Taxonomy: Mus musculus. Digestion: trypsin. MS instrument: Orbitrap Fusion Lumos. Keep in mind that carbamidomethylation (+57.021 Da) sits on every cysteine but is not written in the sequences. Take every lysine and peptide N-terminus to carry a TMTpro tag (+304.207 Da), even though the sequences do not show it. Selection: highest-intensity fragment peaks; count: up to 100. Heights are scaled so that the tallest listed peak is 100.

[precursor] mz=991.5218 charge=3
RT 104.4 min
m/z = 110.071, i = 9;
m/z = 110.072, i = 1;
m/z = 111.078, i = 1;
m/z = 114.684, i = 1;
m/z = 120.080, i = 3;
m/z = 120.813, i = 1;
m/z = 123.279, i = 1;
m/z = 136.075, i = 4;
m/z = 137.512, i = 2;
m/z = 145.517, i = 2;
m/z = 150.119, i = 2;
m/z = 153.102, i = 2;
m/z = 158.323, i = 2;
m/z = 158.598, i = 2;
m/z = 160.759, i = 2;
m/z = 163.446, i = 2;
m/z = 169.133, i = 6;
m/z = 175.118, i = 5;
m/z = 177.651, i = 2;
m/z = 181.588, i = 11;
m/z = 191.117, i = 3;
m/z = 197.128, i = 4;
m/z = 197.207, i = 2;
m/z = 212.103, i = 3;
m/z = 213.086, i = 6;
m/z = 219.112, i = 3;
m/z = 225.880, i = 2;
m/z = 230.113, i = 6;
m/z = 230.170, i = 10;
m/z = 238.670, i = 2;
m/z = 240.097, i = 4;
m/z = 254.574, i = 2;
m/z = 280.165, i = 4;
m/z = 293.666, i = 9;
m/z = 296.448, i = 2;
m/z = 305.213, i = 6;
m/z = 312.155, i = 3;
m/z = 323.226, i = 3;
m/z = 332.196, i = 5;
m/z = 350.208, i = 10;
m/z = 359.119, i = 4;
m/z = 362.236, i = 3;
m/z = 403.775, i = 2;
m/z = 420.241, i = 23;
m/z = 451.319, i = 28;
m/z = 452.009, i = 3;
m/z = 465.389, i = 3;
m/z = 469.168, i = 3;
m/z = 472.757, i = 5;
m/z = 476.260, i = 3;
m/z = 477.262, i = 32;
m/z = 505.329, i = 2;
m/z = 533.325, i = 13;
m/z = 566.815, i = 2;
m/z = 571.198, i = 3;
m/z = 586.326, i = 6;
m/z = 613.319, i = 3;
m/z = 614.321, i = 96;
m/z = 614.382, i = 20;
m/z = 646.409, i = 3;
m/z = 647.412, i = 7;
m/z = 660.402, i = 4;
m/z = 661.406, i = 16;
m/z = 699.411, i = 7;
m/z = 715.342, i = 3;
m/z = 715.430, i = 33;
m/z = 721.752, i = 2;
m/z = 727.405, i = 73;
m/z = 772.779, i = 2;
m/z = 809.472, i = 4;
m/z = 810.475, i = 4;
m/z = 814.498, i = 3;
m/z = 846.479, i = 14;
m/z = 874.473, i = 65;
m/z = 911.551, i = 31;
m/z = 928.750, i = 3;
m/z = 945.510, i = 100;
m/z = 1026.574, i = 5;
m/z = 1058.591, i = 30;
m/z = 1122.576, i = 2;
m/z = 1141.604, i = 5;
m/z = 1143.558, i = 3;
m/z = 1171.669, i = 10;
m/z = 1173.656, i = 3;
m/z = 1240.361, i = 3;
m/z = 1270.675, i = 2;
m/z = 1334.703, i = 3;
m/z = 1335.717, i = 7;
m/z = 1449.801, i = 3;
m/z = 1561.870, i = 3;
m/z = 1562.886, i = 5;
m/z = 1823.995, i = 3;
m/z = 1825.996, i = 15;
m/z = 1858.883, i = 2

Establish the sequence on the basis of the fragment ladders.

The precursor has m/z 991.5218 and charge 3+, which gives a neutral mass of 2971.544 Da.

y series (read from the C-terminus; start 19.018, water plus a proton):
y1 451.319: +432.301 = K(+304.21)
y2 614.382: +163.063 = Y
y3 715.430: +101.048 = T
y4 814.498: +99.068 = V
y5 911.551: +97.053 = P
y6 1026.574: +115.023 = D
y7 1141.604: +115.030 = D
Gap from the last y ion to MH+: 1830.95 = a gap that this step does not resolve

b series, reading in from the N-terminus, initial value a proton (1.007):
b1 362.236: +361.229 = G with the terminal +304.21
b2 477.262: +115.026 = D
b3 614.321: +137.059 = H
b4 727.405: +113.084 = L/I
b5 874.473: +147.068 = F
b6 945.510: +71.037 = A
b7 1058.591: +113.081 = L/I
b8 1171.669: +113.078 = L/I

The complement of y 1141.604 lies 660.29 from b 1171.669: a gap that this step does not resolve

Sequence with mass gaps: GDHLFALL[660.29 Da]DDPVTYK. L is written for L/I.

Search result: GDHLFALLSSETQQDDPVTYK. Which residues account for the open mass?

SSETQQ weighs 660.271, for the gap of 660.29.
Whole peptide: calculated 2971.542 Da, measured 2971.544.

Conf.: 99%
What each peak is: 451.319 [y1]; 614.382 [y2]; 715.430 [y3]; 814.498 [y4]; 911.551 [y5]; 1026.574 [y6]; 1141.604 [y7]; 362.236 [b1]; 477.262 [b2]; 614.321 [b3]; 727.405 [b4]; 874.473 [b5]; 945.510 [b6]; 1058.591 [b7]; 1171.669 [b8]; 586.326 [a3]; 699.411 [a4]; 846.479 [a5]; 169.133 [internal PV-CO]; 191.117 [internal FA-CO]; 197.128 [internal PV]; 212.103 [internal TQ-H2O]; 213.086 [internal DP]; 219.112 [internal FA]; 230.113 [internal TQ]; 312.155 [internal DPV]; 332.196 [internal LFA]; 359.119 [internal QDD]; 110.071 [H immonium]; 120.080 [F immonium]; 136.075 [Y immonium]; 305.213 [whole tag]